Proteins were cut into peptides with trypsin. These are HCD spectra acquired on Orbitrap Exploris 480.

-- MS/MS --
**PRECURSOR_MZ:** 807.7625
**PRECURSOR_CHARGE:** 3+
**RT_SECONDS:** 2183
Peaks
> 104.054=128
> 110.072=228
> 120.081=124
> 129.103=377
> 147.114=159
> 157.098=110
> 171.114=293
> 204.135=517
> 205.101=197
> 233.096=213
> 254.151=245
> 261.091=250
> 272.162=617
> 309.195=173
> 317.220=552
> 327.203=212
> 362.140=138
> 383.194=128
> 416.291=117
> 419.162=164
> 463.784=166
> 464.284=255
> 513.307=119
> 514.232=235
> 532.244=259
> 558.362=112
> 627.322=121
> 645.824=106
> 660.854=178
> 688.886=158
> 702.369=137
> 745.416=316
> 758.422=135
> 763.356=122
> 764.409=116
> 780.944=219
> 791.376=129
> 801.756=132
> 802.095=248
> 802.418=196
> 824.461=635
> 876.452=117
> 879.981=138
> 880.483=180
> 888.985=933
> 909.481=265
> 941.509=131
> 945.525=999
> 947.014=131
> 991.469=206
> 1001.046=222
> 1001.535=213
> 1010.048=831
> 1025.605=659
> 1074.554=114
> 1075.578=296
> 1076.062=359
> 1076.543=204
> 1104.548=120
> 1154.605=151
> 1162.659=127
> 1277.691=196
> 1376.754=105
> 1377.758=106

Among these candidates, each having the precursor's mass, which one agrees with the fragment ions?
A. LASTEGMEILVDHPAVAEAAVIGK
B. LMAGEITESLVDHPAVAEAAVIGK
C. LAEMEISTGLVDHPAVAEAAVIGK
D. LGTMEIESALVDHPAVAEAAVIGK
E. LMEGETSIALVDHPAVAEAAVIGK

Choice D (LGTMEIESALVDHPAVAEAAVIGK). Series b and y, matched ions: 15 for A, 13 for B, 14 for C, 22 for D and 14 for E.

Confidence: very high, 99%
Interpreted peaks: Imm-M 104.054, Imm-H 110.072, y1-H2O+ 129.103, y1+ 147.114, b2+ 171.114, y2+ 204.135, int. TM-CO 205.101, int. TM 233.096, b3-H2O+ 254.151, int. ME 261.091, b3+ 272.162, y3+ 317.220, int. TME 362.140, y4+ 416.291, int. GTME 419.162, y11++ 513.307, b5-H2O+ 514.232, b5+ 532.244, y6+ 558.362, b6-H2O+ 627.322, y14++ 688.886, y15++ 745.416, y16++ 780.944, prec-H2O+++ 801.756, prec-NH3+++ 802.095, y17++ 824.461, y18-H2O++ 879.981, y18-H2O++ 13C 880.483, y18++ 888.985, y19++ 945.525, y20-H2O++ 1001.046, y20-NH3++ 1001.535, y20++ 1010.048, y11+ 1025.605, y21++ 1075.578, y23++ 1154.605, y12+ 1162.659, y13+ 1277.691, y14+ 1376.754, y14+ 13C 1377.758